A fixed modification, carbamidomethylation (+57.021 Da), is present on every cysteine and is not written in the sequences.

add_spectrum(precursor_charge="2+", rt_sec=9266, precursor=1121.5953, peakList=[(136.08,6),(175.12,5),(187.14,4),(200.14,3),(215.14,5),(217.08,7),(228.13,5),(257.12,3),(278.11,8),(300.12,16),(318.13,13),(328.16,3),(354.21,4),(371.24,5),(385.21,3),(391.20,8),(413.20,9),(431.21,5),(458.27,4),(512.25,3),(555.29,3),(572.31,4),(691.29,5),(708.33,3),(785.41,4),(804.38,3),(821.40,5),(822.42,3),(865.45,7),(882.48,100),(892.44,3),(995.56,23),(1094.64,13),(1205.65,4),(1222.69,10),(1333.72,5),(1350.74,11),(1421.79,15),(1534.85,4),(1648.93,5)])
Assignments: 175.12 = y(1) +R, 371.24 = y(3) +PV, 458.27 = y(4) +S, 572.31 = y(5) +N, 785.41 = y(8) +GGV, 882.48 = y(9) +P, 995.56 = y(10) +I, 1094.64 = y(11) +V, 1222.69 = y(12) +Q, 1350.74 = y(13) +Q, 1421.79 = y(14) +A, 1534.85 = y(15) +L, 1648.93 = y(16) +N, 217.08 = b(2) +SE, 318.13 = b(3) +T, 431.21 = b(4) +L, 821.40 = b(7) +YNL, 892.44 = b(8) +A, 354.21 = y(3)-NH3, 555.29 = y(5)-NH3, 865.45 = y(9)-NH3, 1205.65 = y(12)-NH3, 1333.72 = y(13)-NH3, 300.12 = b(3)-H2O, 413.20 = b(4)-H2O, 691.29 = b(6)-NH3, 804.38 = b(7)-NH3, 187.14 = int. TL-CO, 200.14 = int. NL-CO, 215.14 = int. TL, 228.13 = int. NL, 257.12 = int. QQ, 278.11 = int. YN, 328.16 = int. AQQ, 391.20 = int. LYN, 512.25 = int. PGGVNS, 136.08 = imm Y
Best hit: SETLYNLAQQVIPGGVNSPVR
Confidence: very high, 99%
Also possible: -
Modified residues: none | Formula: C98H160N28O32 | Intensity explained: 97% | Cleavages seen: 16 of 20 | Protein's organism: Proteus mirabilis | Measured neutral mass: 2241.176 Da

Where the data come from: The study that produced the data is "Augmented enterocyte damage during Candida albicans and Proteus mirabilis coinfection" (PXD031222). Species listed for the study: Candida albicans and Proteus mirabilis HI4320. Proteins were cut into peptides with trypsin. Acquisition was done on Q Exactive HF.